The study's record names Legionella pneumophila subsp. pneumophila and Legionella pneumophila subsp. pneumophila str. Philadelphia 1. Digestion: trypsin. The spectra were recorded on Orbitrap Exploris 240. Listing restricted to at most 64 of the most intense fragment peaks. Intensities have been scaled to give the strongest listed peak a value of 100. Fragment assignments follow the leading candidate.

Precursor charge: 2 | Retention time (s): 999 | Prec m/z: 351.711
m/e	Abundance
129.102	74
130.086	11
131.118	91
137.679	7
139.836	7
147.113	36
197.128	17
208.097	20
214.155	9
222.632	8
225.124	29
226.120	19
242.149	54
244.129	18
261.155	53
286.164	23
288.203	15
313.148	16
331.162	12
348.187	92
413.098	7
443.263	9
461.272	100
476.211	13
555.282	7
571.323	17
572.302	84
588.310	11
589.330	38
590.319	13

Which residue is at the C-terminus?
Lysine [K].

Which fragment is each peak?
461.272  y5+
348.187  y4+
129.102  y1-H2O+
242.149  b3+
261.155  y3+
147.113  y1+
244.129  y3-NH3+
331.162  y4-NH3+
130.086  y1-NH3+
443.263  y5-H2O+
214.155  a3+

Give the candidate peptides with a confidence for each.
GAIISGGK
Certainty: 98%